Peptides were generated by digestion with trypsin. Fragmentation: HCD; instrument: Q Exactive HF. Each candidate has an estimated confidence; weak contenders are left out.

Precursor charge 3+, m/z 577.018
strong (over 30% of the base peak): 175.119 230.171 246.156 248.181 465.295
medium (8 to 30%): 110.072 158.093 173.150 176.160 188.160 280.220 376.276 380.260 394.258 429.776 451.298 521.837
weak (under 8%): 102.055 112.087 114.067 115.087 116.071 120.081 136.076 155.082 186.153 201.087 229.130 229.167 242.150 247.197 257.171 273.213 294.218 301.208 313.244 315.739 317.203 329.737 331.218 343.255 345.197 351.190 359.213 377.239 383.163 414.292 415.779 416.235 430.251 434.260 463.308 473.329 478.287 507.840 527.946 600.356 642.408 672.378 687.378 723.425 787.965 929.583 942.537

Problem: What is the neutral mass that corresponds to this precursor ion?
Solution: 1728.032 Da, the result of (m/z minus 1.00728) times 3.

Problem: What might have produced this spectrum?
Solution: [TMT6plex]-K[TMT6plex]AEAALLQAEAR
Est. probability: 99%
Next best: none in contention

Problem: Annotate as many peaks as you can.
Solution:
| m/z | ion |
|---|---|
| 102.055 | Imm-E |
| 112.087 | Imm-R-NH3 |
| 158.093 | y1-NH3 |
| 175.119 | y1 |
| 229.130 | y2-NH3 |
| 230.171 | cleaved tag |
| 246.156 | y2 |
| 294.218 | b1++ |
| 329.737 | b2++ |
| 394.258 | b3++ |
| 429.776 | b4++ |
| 465.295 | b5++ |
| 521.837 | b6++ |
| 642.408 | b8++ |
| 687.378 | y6 |
| 929.583 | b5 |
| 942.537 | y9 |